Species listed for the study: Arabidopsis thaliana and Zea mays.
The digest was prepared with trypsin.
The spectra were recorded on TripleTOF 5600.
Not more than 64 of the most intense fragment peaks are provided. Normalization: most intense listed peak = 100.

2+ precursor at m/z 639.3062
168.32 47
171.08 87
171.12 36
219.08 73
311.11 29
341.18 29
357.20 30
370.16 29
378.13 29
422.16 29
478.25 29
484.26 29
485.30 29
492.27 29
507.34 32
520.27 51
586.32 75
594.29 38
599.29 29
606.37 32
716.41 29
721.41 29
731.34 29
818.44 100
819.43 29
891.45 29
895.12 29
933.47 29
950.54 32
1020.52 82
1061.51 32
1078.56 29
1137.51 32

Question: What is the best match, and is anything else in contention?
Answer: (+42.01)-AGSSDPDKLMSK
Estimated confidence: near certain, 99%

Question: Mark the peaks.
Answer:
ion	m/z
b2	171.08
internal PDK	341.18
y4	478.25
y5	606.37
y6	721.41
y7	818.44
y8	933.47
y9	1020.52

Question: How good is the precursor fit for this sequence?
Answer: A theoretical m/z of 639.3057 puts the error at +0.7 ppm.